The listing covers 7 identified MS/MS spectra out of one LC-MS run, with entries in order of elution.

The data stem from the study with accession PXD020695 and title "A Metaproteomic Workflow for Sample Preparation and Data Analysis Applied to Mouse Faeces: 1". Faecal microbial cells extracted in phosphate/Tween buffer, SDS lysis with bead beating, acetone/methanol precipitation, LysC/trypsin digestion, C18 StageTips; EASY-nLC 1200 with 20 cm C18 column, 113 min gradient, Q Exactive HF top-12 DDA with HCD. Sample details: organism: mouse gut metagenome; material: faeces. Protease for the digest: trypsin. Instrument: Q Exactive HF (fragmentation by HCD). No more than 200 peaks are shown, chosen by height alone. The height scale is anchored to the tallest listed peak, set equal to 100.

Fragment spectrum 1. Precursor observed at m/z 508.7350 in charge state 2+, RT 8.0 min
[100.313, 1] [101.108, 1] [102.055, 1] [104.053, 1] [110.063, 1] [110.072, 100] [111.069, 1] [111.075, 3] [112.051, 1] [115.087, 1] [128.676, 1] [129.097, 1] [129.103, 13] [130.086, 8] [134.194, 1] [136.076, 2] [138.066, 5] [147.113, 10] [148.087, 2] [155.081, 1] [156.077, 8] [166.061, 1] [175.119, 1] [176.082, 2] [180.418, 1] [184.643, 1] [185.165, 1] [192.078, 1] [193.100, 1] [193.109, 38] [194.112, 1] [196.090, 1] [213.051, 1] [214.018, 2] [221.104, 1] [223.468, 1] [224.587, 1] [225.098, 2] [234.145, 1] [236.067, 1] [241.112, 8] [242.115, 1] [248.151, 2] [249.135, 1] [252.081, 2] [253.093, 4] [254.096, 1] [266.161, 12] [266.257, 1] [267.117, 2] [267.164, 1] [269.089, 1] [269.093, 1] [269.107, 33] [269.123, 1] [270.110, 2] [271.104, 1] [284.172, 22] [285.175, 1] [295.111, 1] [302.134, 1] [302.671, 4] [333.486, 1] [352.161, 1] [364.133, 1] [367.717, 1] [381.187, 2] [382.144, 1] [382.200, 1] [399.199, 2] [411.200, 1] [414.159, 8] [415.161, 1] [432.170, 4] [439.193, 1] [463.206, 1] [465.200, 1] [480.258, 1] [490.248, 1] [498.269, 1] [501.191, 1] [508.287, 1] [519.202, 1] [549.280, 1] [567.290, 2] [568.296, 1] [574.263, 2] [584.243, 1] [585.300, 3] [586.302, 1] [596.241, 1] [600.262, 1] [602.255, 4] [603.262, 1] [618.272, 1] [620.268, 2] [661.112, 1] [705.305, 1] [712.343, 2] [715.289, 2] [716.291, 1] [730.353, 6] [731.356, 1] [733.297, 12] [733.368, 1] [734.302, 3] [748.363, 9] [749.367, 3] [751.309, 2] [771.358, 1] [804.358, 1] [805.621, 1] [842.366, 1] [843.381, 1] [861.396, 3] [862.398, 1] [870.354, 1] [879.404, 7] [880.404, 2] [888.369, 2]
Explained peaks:
y1	147.113
y2	284.172
y3	399.199
y4	498.269
y5	585.300
y6	748.363
y7	879.404
b2	269.107
b3	432.170
b4	519.202
b5	618.272
b6	733.297
b7	870.354
y1-H2O	129.103
y1-NH3	130.086
y2-H2O	266.161
y3-H2O	381.187
y4-H2O	480.258
y5-H2O	567.290
y6-H2O	730.353
y7-H2O	861.396
b3-H2O	414.159
b4-H2O	501.191
b5-H2O	600.262
b6-H2O	715.289
a2	241.112
a6	705.305
a7	842.366
internal-DH-CO	225.098
internal-DH	253.093
internal-MY-CO	267.117
internal-MY	295.111
internal-SVD	302.134
internal-VDH	352.161
internal-MYS-H2O	364.133
internal-MYS	382.144
internal-SVDH	439.193
internal-YSVD	465.200
K immonium	101.108
M immonium	104.053
H immonium	110.072
Y immonium	136.076
H immonium+i	111.075
a2+i	242.115
internal-DH+i	254.096
y2-H2O+i	267.164
b2+i	270.110
y2+i	285.175
b3-H2O+i	415.161
y5-H2O+i	568.296
y5+i	586.302
b6-H2O+i	716.291
y6-H2O+i	731.356
b6+i	734.302
y6+i	749.367
y7-H2O+i	862.398
y7+i	880.404
Top hit: HMYSVDHK - 0.99
Formula: C44H65N13O13S

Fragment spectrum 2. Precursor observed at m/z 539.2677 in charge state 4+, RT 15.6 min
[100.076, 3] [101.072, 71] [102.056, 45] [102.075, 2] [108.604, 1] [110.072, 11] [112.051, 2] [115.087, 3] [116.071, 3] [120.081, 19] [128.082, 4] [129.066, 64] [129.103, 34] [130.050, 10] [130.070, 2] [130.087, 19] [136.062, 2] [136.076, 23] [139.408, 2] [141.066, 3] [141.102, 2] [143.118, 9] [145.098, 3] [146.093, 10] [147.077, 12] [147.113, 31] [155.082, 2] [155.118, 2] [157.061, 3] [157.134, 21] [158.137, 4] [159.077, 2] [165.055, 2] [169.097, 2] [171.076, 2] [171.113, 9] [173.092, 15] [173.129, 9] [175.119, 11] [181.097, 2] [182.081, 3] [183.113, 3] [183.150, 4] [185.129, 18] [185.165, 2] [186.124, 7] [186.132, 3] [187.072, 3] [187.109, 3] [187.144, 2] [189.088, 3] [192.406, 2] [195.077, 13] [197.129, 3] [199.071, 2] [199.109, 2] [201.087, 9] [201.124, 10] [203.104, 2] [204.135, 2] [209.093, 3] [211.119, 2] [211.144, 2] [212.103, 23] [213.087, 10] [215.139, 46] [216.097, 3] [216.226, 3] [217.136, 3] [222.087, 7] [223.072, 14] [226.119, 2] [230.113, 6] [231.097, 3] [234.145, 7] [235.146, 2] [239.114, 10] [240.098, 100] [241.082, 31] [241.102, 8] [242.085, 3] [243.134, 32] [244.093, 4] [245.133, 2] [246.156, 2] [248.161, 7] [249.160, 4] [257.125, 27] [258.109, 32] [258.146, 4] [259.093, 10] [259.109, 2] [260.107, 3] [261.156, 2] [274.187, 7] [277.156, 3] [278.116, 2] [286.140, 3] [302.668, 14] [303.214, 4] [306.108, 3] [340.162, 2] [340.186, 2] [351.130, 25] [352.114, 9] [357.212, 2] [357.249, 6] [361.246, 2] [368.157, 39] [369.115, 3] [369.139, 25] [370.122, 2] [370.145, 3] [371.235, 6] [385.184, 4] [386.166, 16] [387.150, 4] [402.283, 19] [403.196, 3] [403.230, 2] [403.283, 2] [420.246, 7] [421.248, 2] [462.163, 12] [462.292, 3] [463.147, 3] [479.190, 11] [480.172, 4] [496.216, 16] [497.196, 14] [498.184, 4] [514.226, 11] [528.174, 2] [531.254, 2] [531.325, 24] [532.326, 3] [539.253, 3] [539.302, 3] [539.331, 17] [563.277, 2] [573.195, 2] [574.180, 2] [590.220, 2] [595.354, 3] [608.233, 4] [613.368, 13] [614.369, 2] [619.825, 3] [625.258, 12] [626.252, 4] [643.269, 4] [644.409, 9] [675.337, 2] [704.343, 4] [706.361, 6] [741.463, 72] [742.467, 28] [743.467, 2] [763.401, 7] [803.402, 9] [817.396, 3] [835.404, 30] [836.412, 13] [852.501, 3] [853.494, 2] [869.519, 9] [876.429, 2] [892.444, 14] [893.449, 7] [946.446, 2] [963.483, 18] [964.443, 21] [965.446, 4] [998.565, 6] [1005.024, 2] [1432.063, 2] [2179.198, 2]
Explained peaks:
y1	147.113
y2	303.214
y3	402.283
y4	531.325
y5	644.409
y6	741.463
y6^2	371.235
y7	869.519
y8	998.565
b2	258.109
b3	386.166
b4	514.226
b5	643.269
y1-H2O	129.103
y1-NH3	130.087
y7-NH3	852.501
y10-NH3^2	619.825
y14-NH3^2	876.429
b2-H2O	240.098
b2-NH3	241.082
b3-H2O	368.157
b3-NH3	369.139
b4-H2O	496.216
b4-NH3	497.196
b5-H2O	625.258
a1	102.056
a2	230.113
internal-PLE	340.186
internal-QQQ	385.184
internal-QEE	387.150
internal-PLEVR	595.354
Q immonium	101.072
Q immonium+i	102.075
b2-H2O+i	241.102
b2-NH3+i	242.085
b2+i	259.109
b3-NH3+i	370.145
y3+i	403.283
y4+i	532.326
y6+i	742.467
y6+2i	743.467
Top hit: EQQQEQQQEEQPLEVRK - 0.99
Formula: C88H144N28O35

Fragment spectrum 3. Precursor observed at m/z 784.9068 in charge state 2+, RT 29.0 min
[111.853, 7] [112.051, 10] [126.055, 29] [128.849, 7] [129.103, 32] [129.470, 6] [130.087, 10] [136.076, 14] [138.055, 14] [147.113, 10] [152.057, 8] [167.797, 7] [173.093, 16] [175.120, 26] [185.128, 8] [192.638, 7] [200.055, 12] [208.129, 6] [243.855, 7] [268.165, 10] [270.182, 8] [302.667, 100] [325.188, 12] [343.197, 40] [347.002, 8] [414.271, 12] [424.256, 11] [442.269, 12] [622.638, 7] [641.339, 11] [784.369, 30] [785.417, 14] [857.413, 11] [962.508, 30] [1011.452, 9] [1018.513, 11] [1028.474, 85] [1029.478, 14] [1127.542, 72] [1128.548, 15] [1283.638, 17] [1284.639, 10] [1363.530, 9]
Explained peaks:
y1	175.120
y5	641.339
y7	857.413
y9	1028.474
y10	1127.542
y12	1283.638
b2	173.093
b4	343.197
b5	442.269
y9-NH3	1011.452
b3-H2O	268.165
b4-H2O	325.188
b5-H2O	424.256
a5	414.271
internal-IGV	270.182
y9+i	1029.478
y10+i	1128.548
y12+i	1284.639
Top hit: ATIGVVGNSEHSLER - 0.99
Formula: C65H109N21O24

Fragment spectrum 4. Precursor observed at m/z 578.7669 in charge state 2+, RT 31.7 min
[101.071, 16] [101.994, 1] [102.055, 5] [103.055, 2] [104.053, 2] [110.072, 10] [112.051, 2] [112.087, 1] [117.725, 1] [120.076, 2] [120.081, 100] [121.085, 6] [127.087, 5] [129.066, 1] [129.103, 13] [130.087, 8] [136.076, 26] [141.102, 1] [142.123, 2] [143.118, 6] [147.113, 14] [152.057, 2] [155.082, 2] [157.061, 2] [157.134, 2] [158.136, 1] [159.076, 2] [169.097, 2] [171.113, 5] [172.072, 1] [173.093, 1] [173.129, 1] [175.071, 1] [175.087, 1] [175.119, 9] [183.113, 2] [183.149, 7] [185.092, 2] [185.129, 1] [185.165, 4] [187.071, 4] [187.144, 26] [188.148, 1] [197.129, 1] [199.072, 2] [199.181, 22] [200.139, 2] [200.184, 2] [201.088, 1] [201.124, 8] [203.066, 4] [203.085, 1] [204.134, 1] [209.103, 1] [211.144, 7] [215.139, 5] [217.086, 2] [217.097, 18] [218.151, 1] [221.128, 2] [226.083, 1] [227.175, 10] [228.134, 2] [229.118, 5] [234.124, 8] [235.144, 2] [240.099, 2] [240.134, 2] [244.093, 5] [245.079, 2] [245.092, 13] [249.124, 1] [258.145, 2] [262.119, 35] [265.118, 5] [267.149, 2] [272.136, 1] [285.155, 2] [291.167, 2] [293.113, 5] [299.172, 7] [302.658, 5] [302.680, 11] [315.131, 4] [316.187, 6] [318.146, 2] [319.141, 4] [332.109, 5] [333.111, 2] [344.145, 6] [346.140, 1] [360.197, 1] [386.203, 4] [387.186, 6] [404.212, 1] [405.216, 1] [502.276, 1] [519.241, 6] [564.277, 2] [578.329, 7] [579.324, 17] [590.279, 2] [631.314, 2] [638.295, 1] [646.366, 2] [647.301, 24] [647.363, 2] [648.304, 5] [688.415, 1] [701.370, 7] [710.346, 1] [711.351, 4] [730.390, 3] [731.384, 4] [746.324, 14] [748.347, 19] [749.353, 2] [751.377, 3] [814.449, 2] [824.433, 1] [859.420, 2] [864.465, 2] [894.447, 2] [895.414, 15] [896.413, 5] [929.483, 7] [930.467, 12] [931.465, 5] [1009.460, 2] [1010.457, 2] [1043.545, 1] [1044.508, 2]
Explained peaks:
y1	147.113
y3	404.212
y4	519.241
y5	590.279
y6	647.301
y7	748.347
y8	895.414
y9	1009.460
b2	262.119
b6	638.295
y1-H2O	129.103
y1-NH3	130.087
y2-H2O	258.145
y3-H2O	386.203
y3-NH3	387.186
b2-NH3	245.092
a2	234.124
internal-GAD	244.093
internal-ADQ	315.131
Q immonium	101.071
E immonium	102.055
F immonium	120.081
F immonium+i	121.085
y6+i	648.304
y7+i	749.353
y8+i	896.413
y9+i	1010.457
Top hit: FNFTGADQEK - 0.99
Formula: C51H73N13O18

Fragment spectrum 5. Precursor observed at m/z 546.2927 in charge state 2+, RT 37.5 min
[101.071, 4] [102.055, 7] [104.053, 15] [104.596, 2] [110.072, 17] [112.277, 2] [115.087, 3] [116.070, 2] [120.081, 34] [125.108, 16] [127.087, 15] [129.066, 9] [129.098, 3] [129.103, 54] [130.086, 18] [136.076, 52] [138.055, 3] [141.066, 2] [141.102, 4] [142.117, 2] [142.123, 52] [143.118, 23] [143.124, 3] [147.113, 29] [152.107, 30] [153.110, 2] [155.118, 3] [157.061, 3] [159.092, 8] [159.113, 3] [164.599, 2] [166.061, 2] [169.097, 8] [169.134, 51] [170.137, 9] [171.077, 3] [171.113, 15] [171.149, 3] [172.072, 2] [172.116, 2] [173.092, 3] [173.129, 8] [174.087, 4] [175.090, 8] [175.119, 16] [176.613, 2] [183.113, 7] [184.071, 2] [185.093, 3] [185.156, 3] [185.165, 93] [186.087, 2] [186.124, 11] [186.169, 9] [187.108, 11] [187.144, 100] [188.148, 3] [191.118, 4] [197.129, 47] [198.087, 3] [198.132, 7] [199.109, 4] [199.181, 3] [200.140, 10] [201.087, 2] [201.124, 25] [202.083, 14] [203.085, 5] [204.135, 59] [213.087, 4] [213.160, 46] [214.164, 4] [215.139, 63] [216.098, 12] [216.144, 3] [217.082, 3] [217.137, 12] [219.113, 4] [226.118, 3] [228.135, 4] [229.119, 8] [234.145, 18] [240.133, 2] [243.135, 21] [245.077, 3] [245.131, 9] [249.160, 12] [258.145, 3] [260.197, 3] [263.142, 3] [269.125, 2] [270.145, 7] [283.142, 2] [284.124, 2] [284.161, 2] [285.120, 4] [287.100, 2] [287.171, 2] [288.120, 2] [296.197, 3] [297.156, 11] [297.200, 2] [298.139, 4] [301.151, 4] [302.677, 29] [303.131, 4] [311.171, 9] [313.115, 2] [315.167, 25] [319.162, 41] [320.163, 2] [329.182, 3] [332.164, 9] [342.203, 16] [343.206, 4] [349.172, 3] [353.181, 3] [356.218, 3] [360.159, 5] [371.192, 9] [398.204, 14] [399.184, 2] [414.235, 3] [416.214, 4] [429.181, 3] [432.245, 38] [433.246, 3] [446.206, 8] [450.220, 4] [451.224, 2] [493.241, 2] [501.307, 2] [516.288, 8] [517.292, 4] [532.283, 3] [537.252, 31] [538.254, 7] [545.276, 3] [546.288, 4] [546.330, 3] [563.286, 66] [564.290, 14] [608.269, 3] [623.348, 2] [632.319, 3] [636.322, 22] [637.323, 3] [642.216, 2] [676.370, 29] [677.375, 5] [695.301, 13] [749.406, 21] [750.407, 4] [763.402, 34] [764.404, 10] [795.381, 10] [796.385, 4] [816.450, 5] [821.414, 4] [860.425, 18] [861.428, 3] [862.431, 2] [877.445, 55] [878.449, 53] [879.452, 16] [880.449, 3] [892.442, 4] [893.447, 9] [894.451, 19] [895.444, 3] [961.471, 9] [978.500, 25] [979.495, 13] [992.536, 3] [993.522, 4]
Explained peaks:
y1	147.113
y2	204.135
y3	319.162
y4	432.245
y5	563.286
y6	676.370
y7	763.402
y8	877.445
y9	978.500
b2	215.139
b3	329.182
b4	416.214
y1-H2O	129.103
y1-NH3	130.086
y2-H2O	186.124
y2-NH3	187.108
y3-H2O	301.151
y4-H2O	414.235
y8-NH3	860.425
y9-NH3	961.471
b2-H2O	197.129
b3-H2O	311.171
b4-H2O	398.204
b4-NH3	399.184
a2	187.144
internal-TNS-H2O	285.120
internal-NSI-H2O	297.156
internal-TNS	303.131
internal-NSI	315.167
internal-SIM	332.164
internal-MLD	360.159
internal-NSIM	446.206
M immonium	104.053
a2+i	188.148
b2-H2O+i	198.132
b2+i	216.144
y3+i	320.163
y4+i	433.246
y5+i	564.290
y6+i	677.375
y7+i	764.404
y8-NH3+i	861.428
y8-NH3+2i	862.431
y8+i	878.449
y8+2i	879.452
y8+3i	880.449
y9+i	979.495
Top hit: LTNSIMLDGK - 0.99
Formula: C46H82N12O16S

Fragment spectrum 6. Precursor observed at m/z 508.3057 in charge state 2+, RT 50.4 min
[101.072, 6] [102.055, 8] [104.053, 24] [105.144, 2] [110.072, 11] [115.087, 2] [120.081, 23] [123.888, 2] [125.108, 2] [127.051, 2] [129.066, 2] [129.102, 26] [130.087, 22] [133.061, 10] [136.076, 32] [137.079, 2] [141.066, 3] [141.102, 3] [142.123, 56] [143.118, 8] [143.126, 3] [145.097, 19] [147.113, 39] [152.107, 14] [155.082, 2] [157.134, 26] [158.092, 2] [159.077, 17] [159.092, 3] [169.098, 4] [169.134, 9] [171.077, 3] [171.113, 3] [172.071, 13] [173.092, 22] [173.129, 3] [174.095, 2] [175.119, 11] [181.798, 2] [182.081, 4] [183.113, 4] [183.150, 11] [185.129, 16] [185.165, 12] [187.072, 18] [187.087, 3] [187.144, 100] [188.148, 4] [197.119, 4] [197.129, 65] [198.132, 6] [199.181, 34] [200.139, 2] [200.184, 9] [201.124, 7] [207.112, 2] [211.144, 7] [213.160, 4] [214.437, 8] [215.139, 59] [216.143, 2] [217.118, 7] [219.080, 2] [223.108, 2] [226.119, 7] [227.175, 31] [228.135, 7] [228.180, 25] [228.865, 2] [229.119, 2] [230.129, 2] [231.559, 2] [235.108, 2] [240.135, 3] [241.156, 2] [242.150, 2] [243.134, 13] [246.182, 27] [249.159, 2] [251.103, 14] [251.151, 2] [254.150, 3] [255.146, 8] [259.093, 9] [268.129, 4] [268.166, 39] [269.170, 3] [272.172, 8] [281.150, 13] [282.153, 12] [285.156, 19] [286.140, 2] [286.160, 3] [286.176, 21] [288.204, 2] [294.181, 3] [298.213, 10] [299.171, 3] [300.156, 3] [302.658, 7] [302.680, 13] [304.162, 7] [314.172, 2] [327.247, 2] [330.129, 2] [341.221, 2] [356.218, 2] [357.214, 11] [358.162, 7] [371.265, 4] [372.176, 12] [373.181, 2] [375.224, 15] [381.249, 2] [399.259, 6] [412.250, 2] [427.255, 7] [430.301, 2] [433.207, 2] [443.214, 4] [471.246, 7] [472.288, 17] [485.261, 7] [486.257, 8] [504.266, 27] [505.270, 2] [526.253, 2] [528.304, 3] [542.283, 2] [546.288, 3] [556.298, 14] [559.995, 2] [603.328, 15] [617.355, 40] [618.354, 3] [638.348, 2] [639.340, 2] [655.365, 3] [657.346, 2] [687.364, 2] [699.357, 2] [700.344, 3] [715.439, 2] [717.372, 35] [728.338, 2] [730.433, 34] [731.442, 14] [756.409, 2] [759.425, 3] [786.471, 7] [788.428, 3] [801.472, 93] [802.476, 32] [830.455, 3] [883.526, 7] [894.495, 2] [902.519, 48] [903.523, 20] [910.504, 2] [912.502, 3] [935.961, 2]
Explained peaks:
y1	147.113
y2	246.182
y3	375.224
y4	504.266
y5	617.355
y6	730.433
y7	801.472
y8	902.519
b2	215.139
b3	286.176
b4	399.259
y1-H2O	129.102
y1-NH3	130.087
y3-H2O	357.214
y4-H2O	486.257
b2-H2O	197.129
b3-H2O	268.166
b4-H2O	381.249
a2	187.144
a4	371.265
internal-TA-CO	145.097
internal-TA-H2O	155.082
internal-AL-CO	157.134
internal-TA	173.092
internal-AL	185.129
internal-LI-CO	199.181
internal-EV-CO	201.124
internal-LI	227.175
internal-EV	229.119
internal-IE	243.134
internal-EE	259.093
internal-ALI	298.213
internal-LIE	356.218
internal-EEV	358.162
internal-IEE	372.176
internal-ALIE	427.255
internal-IEEV	471.246
internal-LIEE	485.261
E immonium	102.055
internal-TA+i	174.095
a2+i	188.148
b2-H2O+i	198.132
internal-LI-CO+i	200.184
b2+i	216.143
b3-H2O+i	269.170
internal-IEE+i	373.181
y4+i	505.270
y5+i	618.354
y6+i	731.442
y7+i	802.476
y8+i	903.523
Top hit: ITALIEEVK - 0.99
Formula: C46H82N10O15

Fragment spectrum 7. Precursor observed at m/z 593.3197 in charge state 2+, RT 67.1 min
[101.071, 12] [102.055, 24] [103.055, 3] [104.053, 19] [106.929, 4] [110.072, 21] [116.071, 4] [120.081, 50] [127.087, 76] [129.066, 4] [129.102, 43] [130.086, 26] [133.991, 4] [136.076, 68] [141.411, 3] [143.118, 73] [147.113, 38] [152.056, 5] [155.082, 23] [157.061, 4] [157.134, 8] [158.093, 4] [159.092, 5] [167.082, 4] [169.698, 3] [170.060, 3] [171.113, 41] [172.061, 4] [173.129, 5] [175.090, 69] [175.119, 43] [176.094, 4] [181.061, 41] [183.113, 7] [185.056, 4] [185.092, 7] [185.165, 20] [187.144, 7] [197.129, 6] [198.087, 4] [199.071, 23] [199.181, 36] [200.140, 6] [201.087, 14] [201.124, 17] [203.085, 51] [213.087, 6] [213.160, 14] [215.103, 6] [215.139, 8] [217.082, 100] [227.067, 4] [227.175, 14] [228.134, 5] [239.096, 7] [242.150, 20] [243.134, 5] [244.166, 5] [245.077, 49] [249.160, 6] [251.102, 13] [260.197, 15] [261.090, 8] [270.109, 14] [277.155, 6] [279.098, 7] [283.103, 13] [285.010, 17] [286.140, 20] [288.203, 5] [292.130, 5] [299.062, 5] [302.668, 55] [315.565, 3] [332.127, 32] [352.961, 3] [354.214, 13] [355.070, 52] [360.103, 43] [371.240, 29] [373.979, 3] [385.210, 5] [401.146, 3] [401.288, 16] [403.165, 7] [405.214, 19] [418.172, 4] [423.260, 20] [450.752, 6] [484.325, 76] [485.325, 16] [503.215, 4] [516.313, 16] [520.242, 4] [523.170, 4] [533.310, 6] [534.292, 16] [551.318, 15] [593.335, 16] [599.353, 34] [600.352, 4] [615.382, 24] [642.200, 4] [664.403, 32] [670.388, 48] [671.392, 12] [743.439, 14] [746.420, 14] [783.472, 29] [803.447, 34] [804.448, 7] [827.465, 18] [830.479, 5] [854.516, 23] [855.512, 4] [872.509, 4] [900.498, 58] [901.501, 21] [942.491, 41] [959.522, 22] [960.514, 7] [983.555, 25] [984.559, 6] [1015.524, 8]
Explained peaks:
y1	175.119
y3	371.240
y4	484.325
y5	599.353
y6	670.388
y7	783.472
y8	854.516
y9	983.555
b2	203.085
b3	332.127
b4	403.165
y1-NH3	158.093
y3-NH3	354.214
a2	175.090
internal-EALA	385.210
E immonium	102.055
M immonium	104.053
a2+i	176.094
y4+i	485.325
y5+i	600.352
y6+i	671.392
y8+i	855.512
y9+i	984.559
Top hit: AMEALADIPVR - 0.99
Formula: C51H88N14O16S